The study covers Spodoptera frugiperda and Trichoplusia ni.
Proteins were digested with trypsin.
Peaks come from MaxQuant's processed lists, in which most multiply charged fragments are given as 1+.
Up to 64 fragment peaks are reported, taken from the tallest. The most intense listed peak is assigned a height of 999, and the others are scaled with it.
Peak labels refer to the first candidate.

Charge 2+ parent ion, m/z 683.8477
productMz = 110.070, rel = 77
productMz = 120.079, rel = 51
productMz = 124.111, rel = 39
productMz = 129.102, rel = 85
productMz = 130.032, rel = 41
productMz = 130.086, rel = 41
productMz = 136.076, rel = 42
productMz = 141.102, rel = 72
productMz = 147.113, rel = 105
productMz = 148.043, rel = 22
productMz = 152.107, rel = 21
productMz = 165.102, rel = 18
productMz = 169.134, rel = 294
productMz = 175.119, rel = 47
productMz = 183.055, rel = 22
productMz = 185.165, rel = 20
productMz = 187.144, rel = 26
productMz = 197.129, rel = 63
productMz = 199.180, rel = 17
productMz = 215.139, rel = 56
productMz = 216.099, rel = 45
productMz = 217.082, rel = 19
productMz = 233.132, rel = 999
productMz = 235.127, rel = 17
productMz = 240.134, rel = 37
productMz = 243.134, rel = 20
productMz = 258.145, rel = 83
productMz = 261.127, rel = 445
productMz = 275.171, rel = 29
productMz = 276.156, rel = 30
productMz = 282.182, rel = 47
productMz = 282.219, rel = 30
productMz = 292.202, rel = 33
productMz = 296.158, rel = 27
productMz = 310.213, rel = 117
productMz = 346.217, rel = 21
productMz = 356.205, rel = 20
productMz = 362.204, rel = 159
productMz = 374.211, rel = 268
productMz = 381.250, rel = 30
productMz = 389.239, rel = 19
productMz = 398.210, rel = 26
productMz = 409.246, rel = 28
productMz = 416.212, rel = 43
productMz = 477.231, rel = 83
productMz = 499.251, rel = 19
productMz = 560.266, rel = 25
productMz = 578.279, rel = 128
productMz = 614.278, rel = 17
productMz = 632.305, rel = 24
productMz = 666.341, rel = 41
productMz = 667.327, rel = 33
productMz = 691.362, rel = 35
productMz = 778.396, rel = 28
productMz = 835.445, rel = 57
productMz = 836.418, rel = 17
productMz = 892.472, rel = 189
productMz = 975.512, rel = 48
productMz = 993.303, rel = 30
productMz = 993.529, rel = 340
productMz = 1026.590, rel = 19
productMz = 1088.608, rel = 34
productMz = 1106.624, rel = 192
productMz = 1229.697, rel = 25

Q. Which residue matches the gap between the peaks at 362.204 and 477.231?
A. The gap equals 115.027 and corresponds to aspartate (D), which has a residue mass of 115.027.

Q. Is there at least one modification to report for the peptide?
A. Yes, report oxidation on M1.

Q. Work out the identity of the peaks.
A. 147.11 [y1], 275.17 [y2], 362.20 [y3], 477.23 [y4], 578.28 [y5], 691.36 [y6], 778.40 [y7], 261.13 [b2], 374.21 [b3], 129.10 [y1-H2O], 130.09 [y1-NH3], 258.15 [y2-NH3], 560.27 [y5-H2O], 197.13 [b2-CH4SO], 310.21 [b3-CH4SO], 233.13 [a2], 346.22 [a3], 187.14 [internal-IT-CO], 215.14 [internal-IT], 216.10 [internal-SQ], 217.08 [internal-TD]

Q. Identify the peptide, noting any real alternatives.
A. M(ox)IITGGSLTDSQK, probability 99%

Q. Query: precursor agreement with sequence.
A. Using the theoretical m/z of 683.8478, one obtains an error of -0.1 ppm.